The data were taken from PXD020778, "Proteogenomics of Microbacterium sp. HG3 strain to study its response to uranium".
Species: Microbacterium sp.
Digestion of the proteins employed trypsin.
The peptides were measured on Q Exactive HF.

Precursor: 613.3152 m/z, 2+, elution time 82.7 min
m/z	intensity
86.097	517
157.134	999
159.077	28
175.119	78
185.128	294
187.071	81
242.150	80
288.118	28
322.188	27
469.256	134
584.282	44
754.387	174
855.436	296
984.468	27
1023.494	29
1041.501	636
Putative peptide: AIGETGLDFFR - high, 99%
PTMs: none; Monoisotopic mass: 1224.6139 Da; Backbone bonds with an ion: 8 of 10; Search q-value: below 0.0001; Observed mass: 1224.616 Da; Residues the ladder does not order: A1-I2, G6-L7
Ion assignments: Imm-L/I 86.097, a(2) 157.134, int TG 159.077, y(1) 175.119, b(2) 185.128, int GE 187.071, b(3) 242.150, int GET 288.118, y(2) 322.188, y(3) 469.256, y(4) 584.282, y(6) 754.387, y(7) 855.436, y(9)-H2O 1023.494, y(9) 1041.501